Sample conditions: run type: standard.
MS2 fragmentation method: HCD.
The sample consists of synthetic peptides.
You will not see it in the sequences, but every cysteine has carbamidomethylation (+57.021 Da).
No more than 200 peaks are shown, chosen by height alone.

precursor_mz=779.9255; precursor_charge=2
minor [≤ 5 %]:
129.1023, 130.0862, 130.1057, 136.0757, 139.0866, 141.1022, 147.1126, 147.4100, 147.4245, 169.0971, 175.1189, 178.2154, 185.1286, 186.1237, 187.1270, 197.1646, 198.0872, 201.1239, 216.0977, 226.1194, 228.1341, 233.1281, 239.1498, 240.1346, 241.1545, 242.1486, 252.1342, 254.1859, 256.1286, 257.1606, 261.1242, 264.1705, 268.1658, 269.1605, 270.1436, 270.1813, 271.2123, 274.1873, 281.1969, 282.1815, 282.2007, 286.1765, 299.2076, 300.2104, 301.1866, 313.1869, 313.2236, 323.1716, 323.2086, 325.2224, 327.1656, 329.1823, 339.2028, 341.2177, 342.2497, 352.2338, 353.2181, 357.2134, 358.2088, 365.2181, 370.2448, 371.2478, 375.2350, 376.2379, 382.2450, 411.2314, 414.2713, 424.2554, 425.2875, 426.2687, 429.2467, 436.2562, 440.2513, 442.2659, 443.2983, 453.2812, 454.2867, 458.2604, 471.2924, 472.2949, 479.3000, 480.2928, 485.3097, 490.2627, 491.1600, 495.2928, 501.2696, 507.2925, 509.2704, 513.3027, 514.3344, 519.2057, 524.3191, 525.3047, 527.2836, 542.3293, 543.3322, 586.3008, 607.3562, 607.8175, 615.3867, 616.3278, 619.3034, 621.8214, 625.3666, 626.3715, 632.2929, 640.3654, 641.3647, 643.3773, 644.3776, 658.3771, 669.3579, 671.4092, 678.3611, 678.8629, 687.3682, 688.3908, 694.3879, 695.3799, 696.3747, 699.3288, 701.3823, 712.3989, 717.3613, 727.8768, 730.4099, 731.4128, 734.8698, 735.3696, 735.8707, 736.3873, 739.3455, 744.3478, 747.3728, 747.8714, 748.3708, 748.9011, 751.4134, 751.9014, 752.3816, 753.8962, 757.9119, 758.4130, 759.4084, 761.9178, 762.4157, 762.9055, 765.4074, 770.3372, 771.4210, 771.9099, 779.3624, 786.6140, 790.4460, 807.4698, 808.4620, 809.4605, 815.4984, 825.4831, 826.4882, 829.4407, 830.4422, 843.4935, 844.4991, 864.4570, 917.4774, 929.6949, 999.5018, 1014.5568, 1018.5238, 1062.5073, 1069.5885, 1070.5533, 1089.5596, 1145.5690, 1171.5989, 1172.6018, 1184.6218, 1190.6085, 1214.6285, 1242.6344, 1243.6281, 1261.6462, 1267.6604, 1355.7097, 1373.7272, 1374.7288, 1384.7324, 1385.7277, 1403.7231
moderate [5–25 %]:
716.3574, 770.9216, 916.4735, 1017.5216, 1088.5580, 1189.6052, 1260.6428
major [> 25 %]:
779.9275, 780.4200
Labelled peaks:
- 175.1189: y1
- 274.1873: y2
- 375.2350: y3
- 490.2627: y4
- 619.3034: y5
- 716.3574: y6
- 829.4407: y7
- 916.4735: y8
- 1017.5216: y9
- 1088.5580: y10
- 1189.6052: y11
- 1260.6428: y12
- 1373.7272: y13
- 687.3682: y13^2
- 751.4134: y14^2
- 186.1237: b2
- 299.2076: b3
- 370.2448: b4
- 471.2924: b5
- 542.3293: b6
- 643.3773: b7
- 730.4099: b8
- 843.4935: b9
- 1069.5885: b11
- 1184.6218: b12
- 1384.7324: b14
- 257.1606: y2-17
- 358.2088: y3-17
- 699.3288: y6-17
- 999.5018: y9-18
- 1070.5533: y10-18
- 1171.5989: y11-18
- 586.3008: y11-18^2
- 1242.6344: y12-18
- 621.8214: y12-18^2
- 1355.7097: y13-18
- 678.3611: y13-18^2
- 169.0971: b2-17
- 281.1969: b3-18
- 282.1815: b3-17
- 352.2338: b4-18
- 353.2181: b4-17
- 453.2812: b5-18
- 524.3191: b6-18
- 525.3047: b6-17
- 625.3666: b7-18
- 313.1869: b7-18^2
- 712.3989: b8-18
- 825.4831: b9-18
- 1267.6604: b13-18
- 271.2123: a3
- 342.2497: a4
- 443.2983: a5
- 514.3344: a6
- 615.3867: a7
- 815.4984: a9
- 770.9216: precursor-18^2
- 779.9275: precursor^2
- 185.1286: int. LA
- 201.1239: int. SL
- 268.1658: int. LAT-18
- 286.1765: int. LAT
- 313.2236: int. KLA
- 357.2134: int. LATA
- 414.2713: int. KLAT
- 187.1270: b2 isotope
- 282.2007: b3-18 isotope
- 300.2104: b3 isotope
- 371.2478: b4 isotope
- 376.2379: y3 isotope
- 454.2867: b5-18 isotope
- 472.2949: b5 isotope
- 543.3322: b6 isotope
- 626.3715: b7-18 isotope
- 644.3776: b7 isotope
- 678.8629: y13-18^2 isotope
- 717.3613: y6 isotope
- 731.4128: b8 isotope
- 771.4210: precursor-18^2 isotope
- 826.4882: b9-18 isotope
- 830.4422: y7 isotope
- 844.4991: b9 isotope
- 917.4774: y8 isotope
- 1018.5238: y9 isotope
- 1089.5596: y10 isotope
- 1172.6018: y11-18 isotope
- 1190.6085: y11 isotope
- 1243.6281: y12-18 isotope
- 1261.6462: y12 isotope
- 1374.7288: y13 isotope
- 1385.7277: b14 isotope
Putative IDs:
* GKLATATSLPEDTVR 0.99
Molecular formula: C66H115N19O24
Calculated monoisotopic mass: 1557.8362 Da
Measured neutral mass: 1557.836 Da
Order not shown by the fragments: none